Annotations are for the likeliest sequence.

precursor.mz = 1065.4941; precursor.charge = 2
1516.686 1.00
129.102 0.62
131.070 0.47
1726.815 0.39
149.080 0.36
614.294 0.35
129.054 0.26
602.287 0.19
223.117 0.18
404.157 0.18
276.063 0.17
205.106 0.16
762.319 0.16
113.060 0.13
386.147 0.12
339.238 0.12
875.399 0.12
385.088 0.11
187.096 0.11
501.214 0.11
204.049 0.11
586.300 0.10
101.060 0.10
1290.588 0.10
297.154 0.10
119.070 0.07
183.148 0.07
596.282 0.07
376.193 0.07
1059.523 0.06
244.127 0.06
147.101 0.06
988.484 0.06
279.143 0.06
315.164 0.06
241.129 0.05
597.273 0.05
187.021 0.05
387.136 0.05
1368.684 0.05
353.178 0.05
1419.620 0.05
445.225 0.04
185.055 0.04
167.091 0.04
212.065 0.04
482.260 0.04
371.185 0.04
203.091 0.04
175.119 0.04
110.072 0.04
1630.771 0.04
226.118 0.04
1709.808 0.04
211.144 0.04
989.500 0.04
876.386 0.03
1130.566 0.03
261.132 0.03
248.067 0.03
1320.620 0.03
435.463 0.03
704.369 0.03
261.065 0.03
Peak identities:
y1+	175.119
internal PI-CO	183.148
internal PI	211.144
internal DK	244.127
a2+	248.067
b2+	276.063
internal KPI	339.238
y3+	376.193
b3-H2O+	386.147
b3-NH3+	387.136
b3+	404.157
b4+	501.214
a5+	586.300
b5-H2O+	596.282
b5-NH3+	597.273
y5+	602.287
b5+	614.294
y6+	762.319
y7+	875.399
y8+	988.484
y9+	1059.523
y10+	1130.566
y11+	1290.588
y12+	1419.620
y13+	1516.686
y15-NH3+	1709.808
y15+	1726.815
Best candidate: C[Carbamidomethyl]DKPIPEC[Carbamidomethyl]AALLC[Carbamidomethyl]PENSR
Est. probability: 99%
Calculated mass: 2128.9704 Da
Error: +1.5 ppm
Bonds covered: 14 of 17
Protein match: Stabilin-2 (STAB2, Q8WWQ8)
Residues: 192-209
Species: Homo sapiens
Observed mass: 2128.974 Da

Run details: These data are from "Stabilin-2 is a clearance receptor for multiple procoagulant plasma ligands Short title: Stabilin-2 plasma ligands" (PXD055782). The analysed material came from Homo sapiens. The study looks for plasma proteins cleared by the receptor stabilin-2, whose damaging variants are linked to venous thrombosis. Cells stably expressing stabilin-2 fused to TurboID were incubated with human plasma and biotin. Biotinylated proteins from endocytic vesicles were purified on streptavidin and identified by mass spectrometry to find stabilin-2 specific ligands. Sample conditions: material: cultured cells incubated with human plasma; treatment: human plasma and biotin (TurboID proximity labeling); extract: streptavidin pull-down of biotinylated proteins. The proteins had been digested by trypsin. Precursors were fragmented using HCD; instrument: Q Exactive.